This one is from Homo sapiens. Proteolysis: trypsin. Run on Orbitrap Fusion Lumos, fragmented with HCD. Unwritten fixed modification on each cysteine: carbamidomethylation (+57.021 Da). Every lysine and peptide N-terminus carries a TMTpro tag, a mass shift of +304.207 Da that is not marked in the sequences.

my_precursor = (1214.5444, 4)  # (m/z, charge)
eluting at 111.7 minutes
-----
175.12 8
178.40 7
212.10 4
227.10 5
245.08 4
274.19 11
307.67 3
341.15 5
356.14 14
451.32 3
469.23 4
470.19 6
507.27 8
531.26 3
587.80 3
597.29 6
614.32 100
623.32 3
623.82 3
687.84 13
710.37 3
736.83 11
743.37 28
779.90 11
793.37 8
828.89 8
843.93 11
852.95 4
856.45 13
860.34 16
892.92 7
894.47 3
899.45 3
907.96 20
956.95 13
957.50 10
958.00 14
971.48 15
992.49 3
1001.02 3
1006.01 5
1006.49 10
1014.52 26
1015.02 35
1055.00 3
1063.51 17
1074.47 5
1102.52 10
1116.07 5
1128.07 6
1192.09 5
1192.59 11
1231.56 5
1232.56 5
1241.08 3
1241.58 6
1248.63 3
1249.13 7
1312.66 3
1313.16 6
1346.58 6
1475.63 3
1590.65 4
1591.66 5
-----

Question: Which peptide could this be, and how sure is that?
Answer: {"SDAS[Phospho]REELAELAQQVNPEEIQLGEDEDEDEMDLEPNEVR": "probable"}

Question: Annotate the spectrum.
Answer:
mz,ion
614.32,y_5
1015.02,b_16-H3PO4++ isotope
743.37,y_6
1014.52,b_16-H3PO4++
907.96,b_14-H3PO4++
1063.51,b_16++
971.48,y_8
958.00,b_15-H3PO4++ isotope
356.14,internal-PEE
856.45,y_7
687.84,b_10-H3PO4++
956.95,b_14++
843.93,b_13-H3PO4++
274.19,y_2
1192.59,b_19-H3PO4++ isotope
736.83,b_10++
779.90,b_12-H3PO4++
1006.49,b_15++
1102.52,y_9
957.50,b_15-H3PO4++
175.12,y_1
828.89,b_12++
507.27,b_2
793.37,b_11++
892.92,b_13++
1249.13,b_20-H3PO4++ isotope
1313.16,b_21-H3PO4++ isotope
597.29,y_5-NH3
1241.58,b_19++ isotope
1346.58,y_11
470.19,internal-NPEE
227.10,internal-PE
1192.09,b_19-H3PO4++
1232.56,b_19-NH3++
341.15,internal-NPE
1231.56,y_10
1591.66,y_13 isotope
245.08,internal-ED
469.23,internal-PEEI
212.10,internal-NP
1590.65,y_13
587.80,b_8-H3PO4++
1248.63,b_20-H3PO4++
307.67,y_5++
1055.00,b_16-NH3++
1312.66,b_21-H3PO4++
1475.63,y_12
623.82,b_9-H3PO4++ isotope
623.32,b_9-H3PO4++
1241.08,b_19++
710.37,internal-PEEIQL
531.26,b_7-H3PO4++

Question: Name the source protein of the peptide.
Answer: Pre-mRNA-splicing factor SYF1 (XAB2, Q9HCS7), residues 800 to 838.

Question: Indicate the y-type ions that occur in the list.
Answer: y1, y2, y5, y6, y7, y8, y9, y10, y11, y12 and y13.

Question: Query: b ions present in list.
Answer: b2, b10, b11, b12, b13, b14, b15, b16 and b19.